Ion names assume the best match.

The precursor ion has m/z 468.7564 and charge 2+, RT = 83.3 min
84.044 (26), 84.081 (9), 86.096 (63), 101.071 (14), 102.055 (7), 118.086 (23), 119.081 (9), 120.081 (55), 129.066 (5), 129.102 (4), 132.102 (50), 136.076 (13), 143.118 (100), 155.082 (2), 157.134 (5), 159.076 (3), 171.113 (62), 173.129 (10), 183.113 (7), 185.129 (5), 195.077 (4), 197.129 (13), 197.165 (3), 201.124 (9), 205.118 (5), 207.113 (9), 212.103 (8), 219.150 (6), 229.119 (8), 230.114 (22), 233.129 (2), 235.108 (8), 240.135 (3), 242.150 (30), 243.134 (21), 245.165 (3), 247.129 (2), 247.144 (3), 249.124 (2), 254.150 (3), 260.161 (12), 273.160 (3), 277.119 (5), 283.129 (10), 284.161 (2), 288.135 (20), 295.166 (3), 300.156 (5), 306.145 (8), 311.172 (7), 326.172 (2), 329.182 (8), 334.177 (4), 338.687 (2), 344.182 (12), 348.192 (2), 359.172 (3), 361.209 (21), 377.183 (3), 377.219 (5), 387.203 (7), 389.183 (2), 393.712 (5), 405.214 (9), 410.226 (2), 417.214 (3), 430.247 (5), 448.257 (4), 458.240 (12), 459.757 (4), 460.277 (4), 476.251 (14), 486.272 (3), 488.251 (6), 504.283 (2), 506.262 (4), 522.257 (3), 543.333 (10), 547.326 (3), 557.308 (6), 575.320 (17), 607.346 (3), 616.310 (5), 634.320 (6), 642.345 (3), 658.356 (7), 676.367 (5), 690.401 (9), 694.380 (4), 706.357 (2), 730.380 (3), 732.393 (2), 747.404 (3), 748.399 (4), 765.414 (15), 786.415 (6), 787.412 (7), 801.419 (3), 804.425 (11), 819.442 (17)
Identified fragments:
| m/z | ion |
|---|---|
| 118.086 | y1 |
| 260.161 | y3 |
| 361.209 | y4 |
| 460.277 | y5 |
| 607.346 | y6 |
| 201.124 | b2 |
| 171.113 | y2-H2O |
| 242.150 | y3-H2O |
| 183.113 | b2-H2O |
| 730.380 | b7-H2O |
| 801.419 | b8-H2O |
| 173.129 | a2 |
| 84.044 | imm E-H2O |
| 102.055 | imm E |
| 120.081 | imm F |
Proposed sequence: TVEFVTAAV
Confidence in the match: firm, 99%
Chemical formula: C43H69N9O14
Calculated monoisotopic mass: 935.4964 Da
Precursor mass error: +2.0 ppm
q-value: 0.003
From protein: Phospholipase A and acyltransferase 1 (PLAAT1, Q9HDD0)
Location: 142-150
Species: Homo sapiens
Order not shown by the fragments: T1-V2

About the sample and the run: The material is from Homo sapiens. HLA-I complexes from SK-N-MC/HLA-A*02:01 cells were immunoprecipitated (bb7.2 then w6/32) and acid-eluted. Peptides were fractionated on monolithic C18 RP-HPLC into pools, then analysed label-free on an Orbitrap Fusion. The sample: run type: fraction series; strain: SK-N-MC expressing HLA-A*02:01; material: cells; health: Ewing sarcoma; treatment: interferon gamma; dose: 100 IU/mL; time: 24 h; extract: HLA class I peptides (bb7.2 immunoprecipitation); fraction: 4. Keep in mind that nobody digested this sample with a protease before measuring it. MS2 spectra: HCD, acquired on Orbitrap Fusion.